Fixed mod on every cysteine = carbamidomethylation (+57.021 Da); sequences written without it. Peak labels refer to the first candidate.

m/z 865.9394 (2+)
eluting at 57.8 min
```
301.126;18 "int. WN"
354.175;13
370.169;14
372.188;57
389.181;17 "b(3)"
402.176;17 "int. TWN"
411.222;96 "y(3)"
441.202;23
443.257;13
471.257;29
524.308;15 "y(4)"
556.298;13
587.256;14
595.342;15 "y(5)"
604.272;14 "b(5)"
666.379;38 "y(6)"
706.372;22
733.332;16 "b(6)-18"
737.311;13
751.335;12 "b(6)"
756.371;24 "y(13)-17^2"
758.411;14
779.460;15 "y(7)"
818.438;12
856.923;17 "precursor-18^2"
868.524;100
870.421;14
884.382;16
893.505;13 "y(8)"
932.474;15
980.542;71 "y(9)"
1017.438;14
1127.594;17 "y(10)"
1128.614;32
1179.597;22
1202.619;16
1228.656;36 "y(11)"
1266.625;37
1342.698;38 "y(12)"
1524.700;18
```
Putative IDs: {"TTWNTFSNLAAIYTK": "high, 99%"}
Modifications: none
Molecular formula: C80H119N19O24
Monoisotopic mass: 1729.8675 Da
Error: -1.9 ppm
Explained intensity: 48%
Order not fixed by the main ion series: T1-W3, Y13-K15

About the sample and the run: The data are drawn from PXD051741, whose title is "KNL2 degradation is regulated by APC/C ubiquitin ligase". Organism of origin: Arabidopsis thaliana. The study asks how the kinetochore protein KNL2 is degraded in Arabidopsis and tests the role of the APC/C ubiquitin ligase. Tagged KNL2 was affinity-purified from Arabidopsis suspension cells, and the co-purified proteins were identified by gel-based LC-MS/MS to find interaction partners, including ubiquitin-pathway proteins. Experimental condition: extract: IgG bead affinity purification, in-gel tryptic digest. Proteins were digested with trypsin. Instrument = maXis.